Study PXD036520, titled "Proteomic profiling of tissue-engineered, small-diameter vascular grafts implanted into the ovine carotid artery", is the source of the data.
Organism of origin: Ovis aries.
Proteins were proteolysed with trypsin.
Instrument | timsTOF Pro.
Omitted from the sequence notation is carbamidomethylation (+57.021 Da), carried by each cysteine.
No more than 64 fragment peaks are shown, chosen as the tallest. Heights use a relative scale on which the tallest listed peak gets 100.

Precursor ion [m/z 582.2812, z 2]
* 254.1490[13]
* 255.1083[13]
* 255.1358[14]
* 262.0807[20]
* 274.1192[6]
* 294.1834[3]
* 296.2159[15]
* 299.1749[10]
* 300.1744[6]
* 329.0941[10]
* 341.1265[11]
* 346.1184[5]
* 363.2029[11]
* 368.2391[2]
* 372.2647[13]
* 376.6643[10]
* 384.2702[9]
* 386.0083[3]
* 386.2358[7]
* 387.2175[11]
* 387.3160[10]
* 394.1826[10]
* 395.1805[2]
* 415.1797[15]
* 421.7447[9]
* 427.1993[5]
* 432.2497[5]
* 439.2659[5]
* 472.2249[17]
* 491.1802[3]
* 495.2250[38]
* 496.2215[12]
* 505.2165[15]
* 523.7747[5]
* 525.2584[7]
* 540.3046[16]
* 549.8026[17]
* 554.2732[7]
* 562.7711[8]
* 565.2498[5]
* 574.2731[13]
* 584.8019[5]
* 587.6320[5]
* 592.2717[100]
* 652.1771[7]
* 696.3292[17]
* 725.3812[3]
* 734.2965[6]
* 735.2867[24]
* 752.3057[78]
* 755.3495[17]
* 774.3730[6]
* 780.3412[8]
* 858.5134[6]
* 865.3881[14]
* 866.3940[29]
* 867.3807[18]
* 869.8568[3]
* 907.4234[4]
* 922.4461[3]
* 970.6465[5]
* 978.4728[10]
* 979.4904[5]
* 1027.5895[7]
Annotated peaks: 592.27 -> y5 | 752.31 -> y6 | 495.23 -> y4 | 735.29 -> y6-NH3 | 472.22 -> internal LCPT | 865.39 -> y7 | 574.27 -> y5-H2O | 394.18 -> y3 | 299.17 -> b3 | 978.47 -> y8 | 376.66 -> y6^2 | 554.27 -> b5-H2O | 734.30 -> y6-H2O
Assignment: GQLLCPTCSK (confident)
Formula: C47H82N14O16S2
Calculated monoisotopic mass: 1162.5475 Da
Precursor error: +0.3 ppm
Explained intensity: 42%
Bond coverage: 6 of 9
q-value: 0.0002
Source protein: LIM and cysteine rich domains 1 (LMCD1, A0AC11BH87)
Position in protein: 350-359
Neutral mass: 1162.548 Da
Order taken from the database: G1-Q2, C8-K10